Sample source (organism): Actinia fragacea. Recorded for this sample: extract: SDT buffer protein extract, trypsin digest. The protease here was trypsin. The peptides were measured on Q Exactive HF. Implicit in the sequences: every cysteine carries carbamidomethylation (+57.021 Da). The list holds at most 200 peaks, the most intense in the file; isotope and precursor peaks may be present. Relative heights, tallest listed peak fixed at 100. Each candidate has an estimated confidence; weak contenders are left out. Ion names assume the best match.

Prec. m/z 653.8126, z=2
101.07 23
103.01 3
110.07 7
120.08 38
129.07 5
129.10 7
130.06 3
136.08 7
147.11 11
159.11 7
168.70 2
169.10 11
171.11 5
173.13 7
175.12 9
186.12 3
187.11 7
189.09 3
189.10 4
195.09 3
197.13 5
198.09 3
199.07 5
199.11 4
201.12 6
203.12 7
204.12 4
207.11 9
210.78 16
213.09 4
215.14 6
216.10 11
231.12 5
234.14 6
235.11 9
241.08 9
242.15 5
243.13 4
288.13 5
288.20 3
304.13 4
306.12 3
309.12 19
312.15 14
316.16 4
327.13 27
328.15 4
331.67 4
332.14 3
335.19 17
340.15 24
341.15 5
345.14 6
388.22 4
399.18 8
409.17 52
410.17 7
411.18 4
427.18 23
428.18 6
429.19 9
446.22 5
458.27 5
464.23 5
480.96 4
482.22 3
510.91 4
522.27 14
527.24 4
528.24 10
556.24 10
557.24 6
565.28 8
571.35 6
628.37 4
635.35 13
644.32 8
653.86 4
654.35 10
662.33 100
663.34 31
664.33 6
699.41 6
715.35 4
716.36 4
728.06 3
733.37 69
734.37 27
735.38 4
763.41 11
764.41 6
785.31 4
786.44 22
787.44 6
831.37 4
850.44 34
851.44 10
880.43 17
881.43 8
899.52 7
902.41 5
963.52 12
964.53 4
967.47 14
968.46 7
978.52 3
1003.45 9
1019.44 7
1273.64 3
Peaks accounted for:
- imm. Q, 101.07
- imm. F, 120.08
- y1-H2O, 129.10
- y1, 147.11
- int(VS-CO), 159.11
- int(AP), 169.10
- int(PT-CO), 171.11
- int(VS), 187.11
- int(TS), 189.09
- int(PT), 199.11
- int(SF-CO), 207.11
- a2, 213.09
- y2, 234.14
- int(SF), 235.11
- b2, 241.08
- a3, 312.15
- int(FAP), 316.16
- int(PTE), 328.15
- y6 2+, 331.67
- int(TET), 332.14
- y3, 335.19
- b3, 340.15
- b3 isotope, 341.15
- a4, 399.18
- b4-H2O, 409.17
- b4-H2O isotope, 410.17
- b4, 427.18
- b4 isotope, 428.18
- int(PTET), 429.19
- y4-H2O, 446.22
- y4, 464.23
- b5-H2O, 556.24
- b5-H2O isotope, 557.24
- y5, 565.28
- y6-H2O, 644.32
- y6, 662.33
- y6 isotope, 663.34
- y7-H2O, 715.35
- y7-H2O isotope, 716.36
- y7, 733.37
- y7 isotope, 734.37
- y7 2nd isotope, 735.38
- y8, 880.43
- y8 isotope, 881.43
- y9, 967.47
- y9 isotope, 968.46
ID: (pyro)-QEVSFAPTETSK (99%)
Share of listed intensity explained: 59%
Protein: Uncharacterized protein LOC116303960 (LOC116303960, A0A6P8IT64)
Location: 342-353
Observed mass: 1305.611 Da
Order not shown by the fragments: Q1-E2
Likely also present: ESQLSQISM(ox)LR [z=2] - y1 175.12, y2 288.20, b3 345.14, y4 522.27, y5 635.35, y6 763.41, y7 850.44, y8 963.52